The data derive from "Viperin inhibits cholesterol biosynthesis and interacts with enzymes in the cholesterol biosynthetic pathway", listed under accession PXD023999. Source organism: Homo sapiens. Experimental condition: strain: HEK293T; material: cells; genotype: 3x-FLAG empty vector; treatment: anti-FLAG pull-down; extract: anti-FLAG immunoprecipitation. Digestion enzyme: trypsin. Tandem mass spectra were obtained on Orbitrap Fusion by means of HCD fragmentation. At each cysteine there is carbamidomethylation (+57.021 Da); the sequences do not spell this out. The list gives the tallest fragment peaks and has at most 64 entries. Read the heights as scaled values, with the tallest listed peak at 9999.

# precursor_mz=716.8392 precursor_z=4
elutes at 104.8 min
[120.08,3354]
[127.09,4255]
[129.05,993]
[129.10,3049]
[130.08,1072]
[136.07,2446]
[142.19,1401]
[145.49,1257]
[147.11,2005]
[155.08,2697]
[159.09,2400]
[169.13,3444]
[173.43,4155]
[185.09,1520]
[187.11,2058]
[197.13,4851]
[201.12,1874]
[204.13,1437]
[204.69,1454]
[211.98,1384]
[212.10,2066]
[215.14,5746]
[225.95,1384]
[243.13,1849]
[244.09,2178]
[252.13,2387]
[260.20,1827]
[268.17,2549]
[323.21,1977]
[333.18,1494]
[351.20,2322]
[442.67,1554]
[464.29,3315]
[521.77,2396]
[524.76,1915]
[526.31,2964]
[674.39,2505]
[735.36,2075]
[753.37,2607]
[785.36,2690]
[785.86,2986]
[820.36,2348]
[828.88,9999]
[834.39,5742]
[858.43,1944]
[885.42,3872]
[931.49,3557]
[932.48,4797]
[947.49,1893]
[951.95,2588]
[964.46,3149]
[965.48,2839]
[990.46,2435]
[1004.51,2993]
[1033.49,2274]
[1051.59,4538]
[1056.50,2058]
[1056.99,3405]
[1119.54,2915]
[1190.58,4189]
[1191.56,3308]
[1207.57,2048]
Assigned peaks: 120.08 F immonium; 127.09 a2; 129.10 y1-H2O; 130.08 y1-NH3; 147.11 y1; 155.08 b2; 252.13 b3; 260.20 y2; 323.21 a4; 351.20 b4; 464.29 b5; 735.36 b8-H2O; 753.37 b8; 785.36 y13(2+); 785.86 y13(2+) iso1; 820.36 y14-NH3(2+); 828.88 y14(2+); 885.42 y15(2+); 932.48 y7; 964.46 b10; 1056.50 y18(2+); 1190.58 b12-H2O; 1191.56 b12-NH3
Proposed peptide: GPPVLSSDPNMLSNEEAGHHFEQMLK [90%]
Formula: C123H190N34O41S2; Theoretical neutral mass: 2863.3269 Da; Precursor mass error: +0.3 ppm; Intensity explained: 42%; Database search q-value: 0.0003; Taxon: Homo sapiens; Precursor neutral mass: 2863.328 Da; Specificity: one end was not made by the enzyme